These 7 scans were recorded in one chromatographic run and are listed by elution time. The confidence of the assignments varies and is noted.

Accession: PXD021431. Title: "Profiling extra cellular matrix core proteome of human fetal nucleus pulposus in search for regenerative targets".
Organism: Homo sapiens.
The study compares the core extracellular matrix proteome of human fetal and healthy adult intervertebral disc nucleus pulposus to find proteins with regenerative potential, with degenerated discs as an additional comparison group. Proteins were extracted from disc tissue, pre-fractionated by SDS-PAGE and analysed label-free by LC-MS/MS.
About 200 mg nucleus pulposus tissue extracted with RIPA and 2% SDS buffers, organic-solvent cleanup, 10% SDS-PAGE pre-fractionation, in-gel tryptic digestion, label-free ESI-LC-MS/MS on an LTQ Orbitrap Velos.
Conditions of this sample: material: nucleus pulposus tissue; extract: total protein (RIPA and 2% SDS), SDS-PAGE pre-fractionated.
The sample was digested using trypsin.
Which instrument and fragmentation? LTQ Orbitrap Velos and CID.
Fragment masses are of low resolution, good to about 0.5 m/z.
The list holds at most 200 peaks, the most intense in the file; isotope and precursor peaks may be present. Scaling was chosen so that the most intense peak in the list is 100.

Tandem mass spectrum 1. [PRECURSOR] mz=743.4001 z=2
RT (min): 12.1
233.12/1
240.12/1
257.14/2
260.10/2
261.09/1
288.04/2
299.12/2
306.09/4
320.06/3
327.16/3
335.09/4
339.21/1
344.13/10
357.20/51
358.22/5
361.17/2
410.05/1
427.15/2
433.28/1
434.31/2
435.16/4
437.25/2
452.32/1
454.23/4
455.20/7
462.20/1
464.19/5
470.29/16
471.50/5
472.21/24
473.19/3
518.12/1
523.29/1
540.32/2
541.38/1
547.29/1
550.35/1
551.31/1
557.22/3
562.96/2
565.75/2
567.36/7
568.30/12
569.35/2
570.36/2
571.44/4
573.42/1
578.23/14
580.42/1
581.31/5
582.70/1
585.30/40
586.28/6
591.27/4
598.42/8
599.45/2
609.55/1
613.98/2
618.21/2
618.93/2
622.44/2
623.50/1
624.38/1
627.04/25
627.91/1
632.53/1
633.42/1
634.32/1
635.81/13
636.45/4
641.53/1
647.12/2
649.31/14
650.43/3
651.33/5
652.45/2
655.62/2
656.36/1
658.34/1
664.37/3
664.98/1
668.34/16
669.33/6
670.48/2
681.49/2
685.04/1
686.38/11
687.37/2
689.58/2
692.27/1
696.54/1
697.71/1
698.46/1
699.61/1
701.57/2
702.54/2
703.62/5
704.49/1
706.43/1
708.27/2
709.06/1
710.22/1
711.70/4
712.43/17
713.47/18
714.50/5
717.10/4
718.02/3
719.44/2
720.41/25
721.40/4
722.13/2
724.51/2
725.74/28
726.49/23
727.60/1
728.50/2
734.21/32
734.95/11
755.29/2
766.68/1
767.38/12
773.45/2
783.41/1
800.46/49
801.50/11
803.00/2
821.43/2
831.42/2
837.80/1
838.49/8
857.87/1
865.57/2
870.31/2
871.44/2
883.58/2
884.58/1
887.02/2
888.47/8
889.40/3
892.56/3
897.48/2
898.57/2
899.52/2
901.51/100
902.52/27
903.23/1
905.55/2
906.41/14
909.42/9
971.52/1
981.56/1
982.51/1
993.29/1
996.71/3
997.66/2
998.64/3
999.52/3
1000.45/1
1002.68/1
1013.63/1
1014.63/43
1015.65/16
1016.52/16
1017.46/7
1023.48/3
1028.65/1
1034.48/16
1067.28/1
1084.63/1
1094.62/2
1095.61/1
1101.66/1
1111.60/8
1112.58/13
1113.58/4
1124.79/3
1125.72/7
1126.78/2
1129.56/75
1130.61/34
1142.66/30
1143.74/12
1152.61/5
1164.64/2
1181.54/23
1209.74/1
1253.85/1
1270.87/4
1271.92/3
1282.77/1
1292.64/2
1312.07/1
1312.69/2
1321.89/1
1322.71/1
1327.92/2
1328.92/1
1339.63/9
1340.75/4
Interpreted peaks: y3 at 357.20, y4 at 470.29, y5 at 598.42, y6 at 713.47, y7 at 800.46, y8 at 901.51, y9 at 1014.63, y10 at 1142.66, y11^2 at 635.81, y12^2 at 664.37, b3 at 344.13, b4 at 472.21, b5 at 585.30, b6 at 686.38, b7 at 773.45, b8 at 888.47, b9 at 1016.52, b10 at 1129.56, b12 at 1339.63, y10-NH3 at 1125.72, y11-H2O^2 at 627.04, b3-NH3 at 327.16, b4-H2O at 454.23, b4-NH3 at 455.20, b5-H2O at 567.36, b5-NH3 at 568.30, b6-H2O at 668.34, b7-H2O at 755.29, b8-H2O at 870.31, b9-NH3 at 999.52, b10-H2O at 1111.60, b10-NH3 at 1112.58, a5 at 557.22, parent-H2O^2 at 734.21, y3+i at 358.22, b4+i at 473.19, b5-NH3+i at 569.35, b5+i at 586.28, y5+i at 599.45, b6+i at 687.37, y6+i at 714.50, y7+i at 801.50, b8-H2O+i at 871.44, b8+i at 889.40, y8+i at 902.52, b9-NH3+i at 1000.45, y9+i at 1015.65, b9+i at 1017.46, b10-NH3+i at 1113.58, y10-NH3+i at 1126.78, b10+i at 1130.61, y10+i at 1143.74, b12+i at 1340.75
Potential peptides:
1. [Carbamidomethyl]-TGQQLTSDQLPIK | fair, 80%
2. other | speculative, 20%

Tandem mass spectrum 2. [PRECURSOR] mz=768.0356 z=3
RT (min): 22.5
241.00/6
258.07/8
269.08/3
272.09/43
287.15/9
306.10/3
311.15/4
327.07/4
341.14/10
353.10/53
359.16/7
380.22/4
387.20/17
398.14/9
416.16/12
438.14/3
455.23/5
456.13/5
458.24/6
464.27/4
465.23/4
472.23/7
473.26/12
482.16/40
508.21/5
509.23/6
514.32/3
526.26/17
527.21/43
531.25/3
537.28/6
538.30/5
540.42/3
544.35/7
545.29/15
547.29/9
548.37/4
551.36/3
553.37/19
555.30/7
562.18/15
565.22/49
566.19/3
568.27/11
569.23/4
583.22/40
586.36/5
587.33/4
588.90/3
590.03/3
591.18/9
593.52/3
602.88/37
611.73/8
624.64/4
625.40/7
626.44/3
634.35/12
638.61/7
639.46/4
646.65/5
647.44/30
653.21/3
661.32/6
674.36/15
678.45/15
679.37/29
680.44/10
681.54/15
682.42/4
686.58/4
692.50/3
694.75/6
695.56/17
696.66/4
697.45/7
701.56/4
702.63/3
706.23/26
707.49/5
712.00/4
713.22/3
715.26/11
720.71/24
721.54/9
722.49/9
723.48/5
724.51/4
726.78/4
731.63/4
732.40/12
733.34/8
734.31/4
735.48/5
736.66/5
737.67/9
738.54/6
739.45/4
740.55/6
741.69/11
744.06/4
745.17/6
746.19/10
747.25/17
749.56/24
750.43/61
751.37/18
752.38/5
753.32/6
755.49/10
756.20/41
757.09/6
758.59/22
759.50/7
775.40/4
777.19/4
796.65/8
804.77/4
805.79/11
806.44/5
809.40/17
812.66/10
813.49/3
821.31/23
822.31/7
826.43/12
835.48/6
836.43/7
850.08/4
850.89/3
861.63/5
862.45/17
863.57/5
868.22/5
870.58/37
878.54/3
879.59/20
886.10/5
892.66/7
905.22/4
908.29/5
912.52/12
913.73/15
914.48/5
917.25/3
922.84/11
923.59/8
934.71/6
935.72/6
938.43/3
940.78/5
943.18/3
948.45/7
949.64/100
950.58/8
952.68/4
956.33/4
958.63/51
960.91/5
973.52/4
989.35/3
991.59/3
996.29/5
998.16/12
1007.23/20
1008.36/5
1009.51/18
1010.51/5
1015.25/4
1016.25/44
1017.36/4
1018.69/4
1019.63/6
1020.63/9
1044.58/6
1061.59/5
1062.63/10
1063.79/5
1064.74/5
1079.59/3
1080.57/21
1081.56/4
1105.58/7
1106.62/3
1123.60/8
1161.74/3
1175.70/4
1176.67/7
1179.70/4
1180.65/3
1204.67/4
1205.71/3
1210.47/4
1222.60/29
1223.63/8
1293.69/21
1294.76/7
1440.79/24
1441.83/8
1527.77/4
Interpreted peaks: y2 at 272.09, y3 at 387.20, y4 at 458.24, y5 at 545.29, y6 at 674.36, y7 at 775.40, y8 at 862.45, y9 at 1009.51, y10 at 1080.57, y11 at 1179.70, y14^2 at 741.69, b2 at 269.08, b5 at 568.27, b6 at 625.40, b8 at 821.31, b11 at 1123.60, b11^2 at 562.18, b12 at 1222.60, b12^2 at 611.73, b13 at 1293.69, b13^2 at 647.44, b14 at 1440.79, b15 at 1527.77, b17^2 at 879.59, b18^2 at 922.84, b19^2 at 958.63, b20^2 at 1016.25, b11-H2O^2 at 553.37, b12-H2O^2 at 602.88, b15-H2O^2 at 755.49, b17-H2O^2 at 870.58, b19-H2O^2 at 949.64, b20-H2O^2 at 1007.23, b5+i at 569.23, b6+i at 626.44, b8+i at 822.31, y8+i at 863.57, y9+i at 1010.51, y10+i at 1081.56, y11+i at 1180.65, b12+i at 1223.63, b13+i at 1294.76, b14+i at 1441.83
Potential peptides:
1. [Carbamidomethyl]-NPLGEGPVSNTVAFSTESADPR | fair, 65%
2. other | speculative, 35%

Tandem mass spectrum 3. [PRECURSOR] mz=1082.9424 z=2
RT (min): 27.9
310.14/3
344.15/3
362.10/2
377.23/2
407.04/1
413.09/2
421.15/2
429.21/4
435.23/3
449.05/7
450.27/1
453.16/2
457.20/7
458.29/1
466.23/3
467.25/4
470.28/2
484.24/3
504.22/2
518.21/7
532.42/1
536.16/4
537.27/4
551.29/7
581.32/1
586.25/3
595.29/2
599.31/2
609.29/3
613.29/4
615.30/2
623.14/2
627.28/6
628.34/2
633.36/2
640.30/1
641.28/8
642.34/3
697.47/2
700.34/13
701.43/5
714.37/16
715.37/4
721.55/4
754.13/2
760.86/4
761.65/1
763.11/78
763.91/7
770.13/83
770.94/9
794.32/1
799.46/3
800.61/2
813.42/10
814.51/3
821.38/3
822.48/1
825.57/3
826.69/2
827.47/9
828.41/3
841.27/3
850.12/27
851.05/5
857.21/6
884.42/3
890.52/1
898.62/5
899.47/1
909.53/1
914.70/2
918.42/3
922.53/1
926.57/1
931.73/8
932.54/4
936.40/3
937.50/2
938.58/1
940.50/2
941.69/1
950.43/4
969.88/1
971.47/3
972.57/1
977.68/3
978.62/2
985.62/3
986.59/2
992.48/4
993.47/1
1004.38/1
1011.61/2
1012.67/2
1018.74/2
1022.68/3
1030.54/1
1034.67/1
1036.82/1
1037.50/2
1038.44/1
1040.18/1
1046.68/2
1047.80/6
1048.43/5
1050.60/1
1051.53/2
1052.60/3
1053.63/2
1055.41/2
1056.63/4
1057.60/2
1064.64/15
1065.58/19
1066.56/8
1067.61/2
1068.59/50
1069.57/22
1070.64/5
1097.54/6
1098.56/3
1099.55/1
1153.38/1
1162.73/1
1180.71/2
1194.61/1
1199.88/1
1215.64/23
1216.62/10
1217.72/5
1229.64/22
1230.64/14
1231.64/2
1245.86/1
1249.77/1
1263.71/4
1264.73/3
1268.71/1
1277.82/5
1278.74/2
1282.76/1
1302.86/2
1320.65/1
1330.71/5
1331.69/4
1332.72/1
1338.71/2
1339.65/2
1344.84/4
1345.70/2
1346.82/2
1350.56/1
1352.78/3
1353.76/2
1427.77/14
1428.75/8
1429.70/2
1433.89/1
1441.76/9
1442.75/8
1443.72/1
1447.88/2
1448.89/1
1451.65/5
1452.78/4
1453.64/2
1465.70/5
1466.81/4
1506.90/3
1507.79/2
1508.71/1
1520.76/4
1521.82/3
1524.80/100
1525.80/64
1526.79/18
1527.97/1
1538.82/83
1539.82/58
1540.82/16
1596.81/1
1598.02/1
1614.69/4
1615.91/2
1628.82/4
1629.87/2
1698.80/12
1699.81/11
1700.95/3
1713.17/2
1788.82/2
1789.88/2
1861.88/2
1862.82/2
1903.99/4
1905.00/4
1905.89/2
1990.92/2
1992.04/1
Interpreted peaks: none
Potential peptides: no confident match

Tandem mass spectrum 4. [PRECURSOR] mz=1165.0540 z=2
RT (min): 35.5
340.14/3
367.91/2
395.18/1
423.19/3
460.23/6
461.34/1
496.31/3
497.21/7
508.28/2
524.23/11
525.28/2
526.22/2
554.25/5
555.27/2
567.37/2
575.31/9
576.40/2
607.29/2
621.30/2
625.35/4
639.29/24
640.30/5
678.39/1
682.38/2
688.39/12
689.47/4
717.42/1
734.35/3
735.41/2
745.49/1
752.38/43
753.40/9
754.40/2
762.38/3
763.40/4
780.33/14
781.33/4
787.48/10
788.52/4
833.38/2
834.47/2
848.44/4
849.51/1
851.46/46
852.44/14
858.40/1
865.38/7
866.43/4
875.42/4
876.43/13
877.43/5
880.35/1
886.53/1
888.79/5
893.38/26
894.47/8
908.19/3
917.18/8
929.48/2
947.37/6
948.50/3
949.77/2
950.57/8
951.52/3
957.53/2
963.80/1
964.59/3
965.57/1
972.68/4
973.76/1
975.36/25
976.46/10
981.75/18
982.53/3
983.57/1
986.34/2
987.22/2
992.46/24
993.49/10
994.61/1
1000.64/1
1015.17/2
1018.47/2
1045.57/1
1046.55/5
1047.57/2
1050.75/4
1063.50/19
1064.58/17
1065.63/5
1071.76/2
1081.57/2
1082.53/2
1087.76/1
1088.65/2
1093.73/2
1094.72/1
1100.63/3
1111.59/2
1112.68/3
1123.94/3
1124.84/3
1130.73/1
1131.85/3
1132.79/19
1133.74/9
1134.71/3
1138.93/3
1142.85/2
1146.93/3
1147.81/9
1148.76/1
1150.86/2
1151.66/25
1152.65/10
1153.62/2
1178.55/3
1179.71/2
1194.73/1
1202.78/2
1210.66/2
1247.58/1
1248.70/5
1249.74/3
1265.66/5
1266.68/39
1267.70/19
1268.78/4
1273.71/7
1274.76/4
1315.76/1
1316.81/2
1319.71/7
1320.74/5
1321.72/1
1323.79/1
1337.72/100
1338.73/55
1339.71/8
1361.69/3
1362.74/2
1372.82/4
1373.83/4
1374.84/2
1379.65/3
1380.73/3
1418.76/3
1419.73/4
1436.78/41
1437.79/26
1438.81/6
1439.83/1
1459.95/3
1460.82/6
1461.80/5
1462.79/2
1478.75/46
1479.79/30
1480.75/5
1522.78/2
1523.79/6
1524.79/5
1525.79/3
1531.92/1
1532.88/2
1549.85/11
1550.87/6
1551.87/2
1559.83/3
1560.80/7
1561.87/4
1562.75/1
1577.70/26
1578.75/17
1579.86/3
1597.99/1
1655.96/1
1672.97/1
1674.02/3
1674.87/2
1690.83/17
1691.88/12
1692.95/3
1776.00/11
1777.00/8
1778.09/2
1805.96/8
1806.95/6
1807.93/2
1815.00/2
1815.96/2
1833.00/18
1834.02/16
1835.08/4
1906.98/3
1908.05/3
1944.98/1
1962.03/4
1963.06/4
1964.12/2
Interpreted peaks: y3 at 423.19, y4 at 524.23, y5 at 639.29, y6 at 752.38, y7 at 851.46, y8 at 950.57, y9 at 1064.58, y10 at 1151.66, y11 at 1266.68, y12 at 1337.72, y13 at 1436.78, y14 at 1549.85, y16 at 1776.00, y17 at 1833.00, y17^2 at 917.18, y18 at 1962.03, y18^2 at 981.75, b3 at 497.21, b4 at 554.25, b6 at 780.33, b7 at 893.38, b8 at 992.46, b9 at 1063.50, b10 at 1178.55, b11 at 1265.66, b12 at 1379.65, b13 at 1478.75, b14 at 1577.70, b15 at 1690.83, b16 at 1805.96, b17 at 1906.98, y5-H2O at 621.30, y6-H2O at 734.35, y11-H2O at 1248.70, y12-H2O at 1319.71, y13-H2O at 1418.76, y13-NH3 at 1419.73, b6-H2O at 762.38, b7-H2O at 875.42, b7-NH3 at 876.43, b12-H2O at 1361.69, b14-H2O at 1559.83, b14-NH3 at 1560.80, a2 at 340.14, a7 at 865.38, a8 at 964.59, y4+i at 525.28, b4+i at 555.27, y5+i at 640.30, y6+i at 753.40, b6+i at 781.33, y7+i at 852.44, b7-NH3+i at 877.43, b7+i at 894.47, y8+i at 951.52, b8+i at 993.49, y9+i at 1065.63, y10+i at 1152.65, b10+i at 1179.71, y11-H2O+i at 1249.74, y11+i at 1267.70, y12-H2O+i at 1320.74, y12+i at 1338.73, b12-H2O+i at 1362.74, y13+i at 1437.79, b13+i at 1479.79, y14+i at 1550.87, b14-NH3+i at 1561.87, b14+i at 1578.75, b15+i at 1691.88, y16+i at 1777.00, b16+i at 1806.95, y17+i at 1834.02, b17+i at 1908.05, y18+i at 1963.06
Potential peptides:
1. [Carbamidomethyl]-FYEGPELVADSNVVLDTTM[Oxidation]R | fair, 70%
2. other | speculative, 30%

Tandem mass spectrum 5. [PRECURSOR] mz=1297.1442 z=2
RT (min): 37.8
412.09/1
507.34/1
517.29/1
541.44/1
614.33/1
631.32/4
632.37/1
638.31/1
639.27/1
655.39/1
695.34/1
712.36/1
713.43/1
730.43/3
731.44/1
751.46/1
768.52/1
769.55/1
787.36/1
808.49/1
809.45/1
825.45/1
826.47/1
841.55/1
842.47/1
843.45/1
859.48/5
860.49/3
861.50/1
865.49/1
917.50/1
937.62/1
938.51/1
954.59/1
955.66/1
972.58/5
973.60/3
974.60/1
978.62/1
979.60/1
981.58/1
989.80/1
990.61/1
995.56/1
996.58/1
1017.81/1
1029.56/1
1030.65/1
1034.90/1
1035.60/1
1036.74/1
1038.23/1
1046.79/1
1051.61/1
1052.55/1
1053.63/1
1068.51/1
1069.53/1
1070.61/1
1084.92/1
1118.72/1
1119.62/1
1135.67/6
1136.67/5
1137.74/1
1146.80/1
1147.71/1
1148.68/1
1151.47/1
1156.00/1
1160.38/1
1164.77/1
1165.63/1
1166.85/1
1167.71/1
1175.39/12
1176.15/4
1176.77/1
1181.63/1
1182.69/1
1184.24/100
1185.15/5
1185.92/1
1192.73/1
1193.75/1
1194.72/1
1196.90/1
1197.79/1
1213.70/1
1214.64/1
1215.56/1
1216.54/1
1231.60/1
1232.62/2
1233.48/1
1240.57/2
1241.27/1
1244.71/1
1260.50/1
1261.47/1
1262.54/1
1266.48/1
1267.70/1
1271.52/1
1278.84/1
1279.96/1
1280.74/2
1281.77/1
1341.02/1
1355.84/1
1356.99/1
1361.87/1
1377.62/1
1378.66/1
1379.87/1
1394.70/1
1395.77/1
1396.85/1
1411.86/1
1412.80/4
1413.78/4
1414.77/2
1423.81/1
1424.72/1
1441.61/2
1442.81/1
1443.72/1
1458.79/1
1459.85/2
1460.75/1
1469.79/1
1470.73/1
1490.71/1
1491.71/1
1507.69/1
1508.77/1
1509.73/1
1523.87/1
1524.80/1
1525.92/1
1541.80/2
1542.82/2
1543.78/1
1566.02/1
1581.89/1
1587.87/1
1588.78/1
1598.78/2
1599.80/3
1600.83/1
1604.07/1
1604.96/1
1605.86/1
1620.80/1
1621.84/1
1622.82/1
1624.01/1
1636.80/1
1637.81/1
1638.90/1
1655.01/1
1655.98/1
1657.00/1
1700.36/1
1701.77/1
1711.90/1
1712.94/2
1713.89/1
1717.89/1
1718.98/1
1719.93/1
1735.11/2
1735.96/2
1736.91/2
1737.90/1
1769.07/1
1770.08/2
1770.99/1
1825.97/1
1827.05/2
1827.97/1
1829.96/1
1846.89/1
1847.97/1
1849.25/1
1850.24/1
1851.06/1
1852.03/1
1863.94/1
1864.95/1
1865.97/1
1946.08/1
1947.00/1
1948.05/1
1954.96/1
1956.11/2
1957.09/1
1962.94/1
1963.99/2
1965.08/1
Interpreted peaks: y5 at 631.32, y6 at 730.43, y7 at 859.48, y8 at 972.58, y9 at 1135.67, y11 at 1412.80, y5+i at 632.37, y6+i at 731.44, y7+i at 860.49, y8+i at 973.60, y11+i at 1413.78
Potential peptides:
1. [Carbamidomethyl]-NIPTVNENLENYYLEVNQLEK | speculative, 30%
2. other | fair, 70%

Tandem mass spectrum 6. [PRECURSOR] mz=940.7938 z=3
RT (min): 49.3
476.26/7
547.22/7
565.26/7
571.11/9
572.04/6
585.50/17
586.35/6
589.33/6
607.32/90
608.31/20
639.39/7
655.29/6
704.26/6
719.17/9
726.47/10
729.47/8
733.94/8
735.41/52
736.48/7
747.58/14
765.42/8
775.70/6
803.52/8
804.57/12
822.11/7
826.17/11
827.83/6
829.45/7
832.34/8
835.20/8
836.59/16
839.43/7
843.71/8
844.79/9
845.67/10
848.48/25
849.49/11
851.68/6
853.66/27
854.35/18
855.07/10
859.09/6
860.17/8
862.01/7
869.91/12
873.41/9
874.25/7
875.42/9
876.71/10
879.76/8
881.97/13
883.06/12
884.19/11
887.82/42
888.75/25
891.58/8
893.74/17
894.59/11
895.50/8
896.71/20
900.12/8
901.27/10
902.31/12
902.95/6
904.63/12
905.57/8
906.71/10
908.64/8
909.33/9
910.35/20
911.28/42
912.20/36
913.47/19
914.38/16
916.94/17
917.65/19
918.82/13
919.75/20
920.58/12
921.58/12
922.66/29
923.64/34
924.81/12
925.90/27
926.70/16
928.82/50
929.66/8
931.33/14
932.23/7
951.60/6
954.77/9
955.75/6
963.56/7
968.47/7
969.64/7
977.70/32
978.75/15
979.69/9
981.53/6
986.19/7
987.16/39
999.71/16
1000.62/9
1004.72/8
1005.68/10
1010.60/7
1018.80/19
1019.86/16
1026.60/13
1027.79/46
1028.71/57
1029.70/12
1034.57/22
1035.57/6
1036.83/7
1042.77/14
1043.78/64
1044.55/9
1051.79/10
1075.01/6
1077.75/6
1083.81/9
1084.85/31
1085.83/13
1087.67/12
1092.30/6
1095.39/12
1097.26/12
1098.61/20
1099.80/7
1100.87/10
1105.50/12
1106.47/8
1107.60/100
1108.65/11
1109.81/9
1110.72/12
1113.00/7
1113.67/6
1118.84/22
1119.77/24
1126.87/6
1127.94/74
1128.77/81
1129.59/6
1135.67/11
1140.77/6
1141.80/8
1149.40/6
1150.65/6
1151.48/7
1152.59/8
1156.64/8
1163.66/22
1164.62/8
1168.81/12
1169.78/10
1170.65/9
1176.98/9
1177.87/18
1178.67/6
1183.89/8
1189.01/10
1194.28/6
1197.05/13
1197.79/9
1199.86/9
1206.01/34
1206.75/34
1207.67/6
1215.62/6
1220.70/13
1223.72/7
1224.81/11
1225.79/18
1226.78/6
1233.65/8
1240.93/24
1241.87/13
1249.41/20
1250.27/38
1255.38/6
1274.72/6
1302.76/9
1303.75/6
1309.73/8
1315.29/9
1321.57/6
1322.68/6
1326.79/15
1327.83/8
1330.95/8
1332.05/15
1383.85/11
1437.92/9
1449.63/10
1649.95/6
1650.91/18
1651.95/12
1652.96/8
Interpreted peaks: y5 at 607.32, y6 at 735.41, y7 at 848.48, y8 at 1034.57, y9 at 1220.70, y10 at 1383.85, y13^2 at 854.35, y14^2 at 911.28, y16^2 at 1028.71, y17^2 at 1084.85, y18^2 at 1128.77, y20^2 at 1206.75, b6 at 565.26, b8 at 765.42, b11 at 1113.67, b13 at 1309.73, b17^2 at 987.16, b18^2 at 1043.78, b19^2 at 1107.60, b21^2 at 1199.86, y5-H2O at 589.33, b6-H2O at 547.22, y21^2 or b22^2 at 1250.27, y5+i at 608.31, y6+i at 736.48, y7+i at 849.49, y8+i at 1035.57
Potential peptides:
1. ASYSGVSLFSNPVQYWE[Carbamidomethyl]IQPSTFR | fair, 70%
2. other | speculative, 30%

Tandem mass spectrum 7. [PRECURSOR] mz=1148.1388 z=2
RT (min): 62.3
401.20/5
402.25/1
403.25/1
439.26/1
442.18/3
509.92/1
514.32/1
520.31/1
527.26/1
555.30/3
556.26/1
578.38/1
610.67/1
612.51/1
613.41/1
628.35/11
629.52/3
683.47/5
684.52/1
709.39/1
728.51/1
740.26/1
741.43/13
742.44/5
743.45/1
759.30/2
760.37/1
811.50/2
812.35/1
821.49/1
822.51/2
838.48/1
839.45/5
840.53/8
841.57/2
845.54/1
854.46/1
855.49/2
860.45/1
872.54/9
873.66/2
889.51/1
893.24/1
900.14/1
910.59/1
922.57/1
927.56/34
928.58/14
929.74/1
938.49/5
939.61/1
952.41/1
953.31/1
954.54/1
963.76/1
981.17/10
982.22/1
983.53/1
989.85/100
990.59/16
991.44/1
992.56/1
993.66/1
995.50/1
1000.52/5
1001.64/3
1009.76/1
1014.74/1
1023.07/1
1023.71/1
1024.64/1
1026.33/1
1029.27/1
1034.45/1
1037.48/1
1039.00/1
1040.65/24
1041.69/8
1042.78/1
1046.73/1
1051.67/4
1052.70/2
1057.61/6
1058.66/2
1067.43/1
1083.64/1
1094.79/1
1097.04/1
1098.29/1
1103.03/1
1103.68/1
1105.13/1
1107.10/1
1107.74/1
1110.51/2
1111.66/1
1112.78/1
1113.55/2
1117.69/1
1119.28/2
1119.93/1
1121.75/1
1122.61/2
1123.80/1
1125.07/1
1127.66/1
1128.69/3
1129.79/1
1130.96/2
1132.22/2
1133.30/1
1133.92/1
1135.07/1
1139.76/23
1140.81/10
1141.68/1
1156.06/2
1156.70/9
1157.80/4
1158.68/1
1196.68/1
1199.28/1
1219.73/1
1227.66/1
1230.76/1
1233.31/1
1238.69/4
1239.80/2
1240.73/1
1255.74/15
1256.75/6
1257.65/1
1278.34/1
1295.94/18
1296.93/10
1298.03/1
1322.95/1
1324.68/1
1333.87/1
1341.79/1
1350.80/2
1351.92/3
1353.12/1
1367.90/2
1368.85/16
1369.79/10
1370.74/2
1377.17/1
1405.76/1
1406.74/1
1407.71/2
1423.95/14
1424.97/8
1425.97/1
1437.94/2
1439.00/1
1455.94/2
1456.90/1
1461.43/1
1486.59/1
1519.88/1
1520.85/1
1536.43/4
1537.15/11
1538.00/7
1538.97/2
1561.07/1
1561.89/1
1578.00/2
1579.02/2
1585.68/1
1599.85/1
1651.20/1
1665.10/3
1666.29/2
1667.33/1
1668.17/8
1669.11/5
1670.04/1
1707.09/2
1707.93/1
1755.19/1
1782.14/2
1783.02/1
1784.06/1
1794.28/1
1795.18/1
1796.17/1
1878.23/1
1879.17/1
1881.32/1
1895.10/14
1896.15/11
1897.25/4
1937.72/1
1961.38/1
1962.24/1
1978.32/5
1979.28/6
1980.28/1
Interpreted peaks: y3 at 401.20, y5 at 628.35, y7 at 840.53, y8 at 927.56, y9 at 1040.65, y10 at 1139.76, y12 at 1295.94, y13 at 1423.95, y14 at 1537.15, y15 at 1665.10, y18 at 1978.32, y18^2 at 989.85, b7 at 872.54, b8 at 1000.52, b9 at 1057.61, b10 at 1156.70, b11 at 1255.74, b12 at 1368.85, b15 at 1668.17, b17 at 1895.10, b11-NH3 at 1238.69, b12-NH3 at 1351.92, b13-H2O at 1437.94, a10 at 1128.69, b6-H2O or y6 at 741.43, y3+i at 402.25, y5+i at 629.52, y7+i at 841.57, b7+i at 873.66, y8+i at 928.58, b8+i at 1001.64, y9+i at 1041.69, b9+i at 1058.66, y10+i at 1140.81, b10+i at 1157.80, b11-NH3+i at 1239.80, b11+i at 1256.75, y12+i at 1296.93, b12-NH3+i at 1353.12, b12+i at 1369.79, y13+i at 1424.97, b13-H2O+i at 1439.00, y15+i at 1666.29, b15+i at 1669.11, b17+i at 1896.15, y18+i at 1979.28
Potential peptides:
1. [Carbamidomethyl]-FLPSEQIQGVVISVINLEPR | fair, 75%
2. other | speculative, 25%